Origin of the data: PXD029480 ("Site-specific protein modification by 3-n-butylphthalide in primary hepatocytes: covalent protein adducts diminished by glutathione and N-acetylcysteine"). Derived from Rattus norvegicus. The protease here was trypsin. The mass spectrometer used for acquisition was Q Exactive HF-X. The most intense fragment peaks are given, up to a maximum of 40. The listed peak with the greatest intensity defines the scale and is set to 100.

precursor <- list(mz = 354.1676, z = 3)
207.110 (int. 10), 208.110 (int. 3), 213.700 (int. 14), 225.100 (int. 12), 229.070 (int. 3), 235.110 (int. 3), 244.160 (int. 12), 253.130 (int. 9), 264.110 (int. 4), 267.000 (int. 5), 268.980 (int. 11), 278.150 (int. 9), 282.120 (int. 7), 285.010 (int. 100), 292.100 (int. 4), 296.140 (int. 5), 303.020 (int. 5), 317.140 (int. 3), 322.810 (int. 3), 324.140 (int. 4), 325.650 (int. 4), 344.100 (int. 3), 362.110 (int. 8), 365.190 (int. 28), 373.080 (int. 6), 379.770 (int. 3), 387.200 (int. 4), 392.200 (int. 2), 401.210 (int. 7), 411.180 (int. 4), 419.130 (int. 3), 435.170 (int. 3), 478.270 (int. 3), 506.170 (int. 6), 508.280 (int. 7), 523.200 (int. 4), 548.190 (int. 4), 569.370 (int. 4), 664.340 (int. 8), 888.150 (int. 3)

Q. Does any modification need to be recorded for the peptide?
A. Modifications to report: none.

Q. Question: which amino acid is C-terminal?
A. Lysine (K).

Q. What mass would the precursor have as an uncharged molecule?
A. (m/z − 1.00728) × 3 = 1059.481 Da.

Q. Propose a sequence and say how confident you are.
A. DGSHWLSMK
Conf.: 0.99

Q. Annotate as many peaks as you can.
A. y2 (278.15), y3 (365.19), y6-H2O²⁺ (392.20), y6²⁺ (401.21), y4 (478.27), y5 (664.34)